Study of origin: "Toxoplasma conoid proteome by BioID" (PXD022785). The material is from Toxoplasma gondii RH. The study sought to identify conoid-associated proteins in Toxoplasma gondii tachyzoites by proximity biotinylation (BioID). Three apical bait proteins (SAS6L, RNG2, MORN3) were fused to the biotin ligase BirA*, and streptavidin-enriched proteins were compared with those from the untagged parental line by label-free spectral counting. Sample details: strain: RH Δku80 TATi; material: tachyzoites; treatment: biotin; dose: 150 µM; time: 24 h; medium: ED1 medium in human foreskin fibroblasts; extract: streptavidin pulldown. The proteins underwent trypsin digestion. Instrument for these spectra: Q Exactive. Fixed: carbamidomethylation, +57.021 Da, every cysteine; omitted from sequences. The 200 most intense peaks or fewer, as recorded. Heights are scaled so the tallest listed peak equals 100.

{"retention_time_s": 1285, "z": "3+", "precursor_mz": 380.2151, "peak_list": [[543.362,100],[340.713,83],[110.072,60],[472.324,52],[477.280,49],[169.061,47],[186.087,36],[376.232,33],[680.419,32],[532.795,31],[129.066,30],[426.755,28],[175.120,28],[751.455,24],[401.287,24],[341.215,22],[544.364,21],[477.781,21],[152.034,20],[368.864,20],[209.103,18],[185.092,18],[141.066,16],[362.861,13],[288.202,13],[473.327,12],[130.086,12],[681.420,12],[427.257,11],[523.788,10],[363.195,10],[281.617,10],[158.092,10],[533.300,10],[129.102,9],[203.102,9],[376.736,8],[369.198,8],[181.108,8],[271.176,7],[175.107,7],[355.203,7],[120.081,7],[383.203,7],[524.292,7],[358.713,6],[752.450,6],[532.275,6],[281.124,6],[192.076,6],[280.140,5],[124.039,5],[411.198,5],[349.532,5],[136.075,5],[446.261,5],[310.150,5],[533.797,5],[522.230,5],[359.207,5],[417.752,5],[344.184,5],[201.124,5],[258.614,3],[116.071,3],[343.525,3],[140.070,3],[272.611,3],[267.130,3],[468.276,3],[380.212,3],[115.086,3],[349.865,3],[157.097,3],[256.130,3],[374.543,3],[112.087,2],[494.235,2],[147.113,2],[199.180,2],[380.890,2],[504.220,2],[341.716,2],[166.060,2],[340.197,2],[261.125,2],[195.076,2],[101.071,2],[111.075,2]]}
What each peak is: 101.07 is Imm-Q | 110.07 is Imm-H | 111.08 is Imm-H iso1 | 112.09 is Imm-R-NH3 | 158.09 is a2 | 169.06 is b2-NH3 | 175.11 is internal TT-CO | 175.12 is y1 | 181.11 is internal AH-CO | 185.09 is internal TT-H2O | 186.09 is b2 | 203.10 is internal TT | 209.10 is internal AH | 271.18 is y2-NH3 | 280.14 is internal AHA | 288.20 is y2 | 310.15 is internal TAH | 340.71 is y6++ | 341.22 is y6++ iso1 | 341.72 is y6++ iso2 | 374.54 is precursor-NH3+++ | 376.23 is y7++ | 376.74 is y7++ iso1 | 401.29 is y3 | 411.20 is internal TTAH | 417.75 is y8-H2O++ | 426.76 is y8++ | 427.26 is y8++ iso1 | 468.28 is y9-H2O++ | 472.32 is y4 | 473.33 is y4 iso1 | 477.28 is y9++ | 477.78 is y9++ iso1 | 532.80 is y10-NH3++ | 533.30 is y10-NH3++ iso1 | 533.80 is y10-NH3++ iso2 | 543.36 is y5 | 544.36 is y5 iso1 | 680.42 is y6 | 681.42 is y6 iso1 | 751.46 is y7
Potential peptides:
1. GQTTAHAALLR (prob. 99%)
Mods: none
Precursor error: -1.7 ppm
Intensity explained: 74%
Protein's organism: Toxoplasma gondii
Order not shown by the fragments: G1-Q2